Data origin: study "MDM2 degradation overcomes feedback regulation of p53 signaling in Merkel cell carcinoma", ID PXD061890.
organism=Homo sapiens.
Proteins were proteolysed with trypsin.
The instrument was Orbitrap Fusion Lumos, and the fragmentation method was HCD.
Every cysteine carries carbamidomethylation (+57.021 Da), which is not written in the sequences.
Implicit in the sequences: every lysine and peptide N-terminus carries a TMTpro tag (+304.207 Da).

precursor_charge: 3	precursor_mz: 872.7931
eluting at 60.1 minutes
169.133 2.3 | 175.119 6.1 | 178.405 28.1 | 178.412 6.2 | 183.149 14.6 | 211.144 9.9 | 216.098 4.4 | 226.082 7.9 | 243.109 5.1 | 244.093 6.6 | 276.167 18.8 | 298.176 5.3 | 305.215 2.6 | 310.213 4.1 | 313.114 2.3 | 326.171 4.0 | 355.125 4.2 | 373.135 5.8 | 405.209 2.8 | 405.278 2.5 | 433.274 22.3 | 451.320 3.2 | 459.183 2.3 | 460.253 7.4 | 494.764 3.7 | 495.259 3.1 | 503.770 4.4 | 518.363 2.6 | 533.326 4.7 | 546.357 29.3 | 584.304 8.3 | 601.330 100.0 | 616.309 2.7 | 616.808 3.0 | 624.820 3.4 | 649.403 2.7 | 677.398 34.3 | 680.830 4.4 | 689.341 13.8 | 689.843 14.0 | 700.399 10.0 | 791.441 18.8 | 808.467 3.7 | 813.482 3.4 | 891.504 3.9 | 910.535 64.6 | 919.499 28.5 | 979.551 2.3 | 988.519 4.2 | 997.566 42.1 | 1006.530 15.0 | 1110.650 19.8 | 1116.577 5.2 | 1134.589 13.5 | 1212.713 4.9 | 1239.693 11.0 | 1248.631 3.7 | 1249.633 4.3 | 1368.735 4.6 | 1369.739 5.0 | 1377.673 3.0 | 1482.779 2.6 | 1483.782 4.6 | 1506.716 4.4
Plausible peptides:
#1 QLMNQSQNEELSPLVPVETR 99%
Chemical formula: C105[13C]7H187N29[15N]2O38S; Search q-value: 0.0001; Protein: Centrosomal protein of 97 kDa (CEP97, Q8IW35); Location: 303-322; Species: Homo sapiens; Residues the ladder does not order: P16-V17
What each peak is: y(1) 175.12 | int. PL-CO 183.15 | int. PL 211.14 | int. QS 216.10 | int. NE-H2O 226.08 | int. NQ 243.11 | int. NE 244.09 | y(2) 276.17 | int. LSP 298.18 | cleaved tag 305.22 | int. PLV 310.21 | int. PVE 326.17 | int. NEE-H2O 355.13 | int. NEE 373.14 | y(3) 405.21 | a(1) 405.28 | b(1) 433.27 | int. SQNE 459.18 | a(2) 518.36 | b(2) 546.36 | y(5)-NH3 584.30 | y(5) 601.33 | a(3) 649.40 | b(3) 677.40 | y(6) 700.40 | b(4) 791.44 | y(7) 813.48 | a(5) 891.50 | y(8) 910.54 | b(5) 919.50 | y(9)-H2O 979.55 | b(6)-H2O 988.52 | y(9) 997.57 | b(6) 1006.53 | y(10) 1110.65 | b(7)-H2O 1116.58 | b(7) 1134.59 | y(11) 1239.69 | b(8) 1248.63 | b(8) 13C 1249.63 | y(12) 1368.74 | y(12) 13C 1369.74 | b(9) 1377.67 | y(13) 1482.78 | y(13) 13C 1483.78 | b(10) 1506.72